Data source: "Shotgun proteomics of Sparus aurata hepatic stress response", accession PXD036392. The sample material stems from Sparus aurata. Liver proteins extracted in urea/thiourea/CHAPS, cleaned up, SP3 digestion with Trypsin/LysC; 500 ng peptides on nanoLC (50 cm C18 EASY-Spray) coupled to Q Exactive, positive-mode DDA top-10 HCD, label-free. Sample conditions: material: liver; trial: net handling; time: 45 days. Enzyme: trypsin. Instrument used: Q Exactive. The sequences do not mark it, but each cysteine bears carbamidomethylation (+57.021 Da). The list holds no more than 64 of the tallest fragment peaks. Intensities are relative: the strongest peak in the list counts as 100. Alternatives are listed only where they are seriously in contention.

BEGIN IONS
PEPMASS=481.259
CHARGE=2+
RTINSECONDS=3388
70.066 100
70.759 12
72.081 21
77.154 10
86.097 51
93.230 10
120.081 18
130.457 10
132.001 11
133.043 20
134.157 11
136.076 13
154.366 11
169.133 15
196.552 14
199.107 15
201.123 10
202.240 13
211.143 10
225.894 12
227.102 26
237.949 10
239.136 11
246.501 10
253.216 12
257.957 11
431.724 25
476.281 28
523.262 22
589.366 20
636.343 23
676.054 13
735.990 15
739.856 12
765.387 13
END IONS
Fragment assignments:
70.066	imm(P)
72.081	imm(V)
86.097	imm(L/I)
120.081	imm(F)
169.133	a2
199.107	internal-PE-CO
227.102	internal-PE
431.724	y7++
523.262	y4
636.343	y5
765.387	y6
Possible sequences:
* VPEIFSNR - 99%
Calculated monoisotopic mass: 960.5029 Da
Bond coverage: 4 of 7
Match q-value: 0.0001
Protein: Regulator of chromosome condensation 1 (RCC1, A0A671W5U6)
Species: Sparus aurata
Observed mass: 960.503 Da
Order taken from the database: F5-R8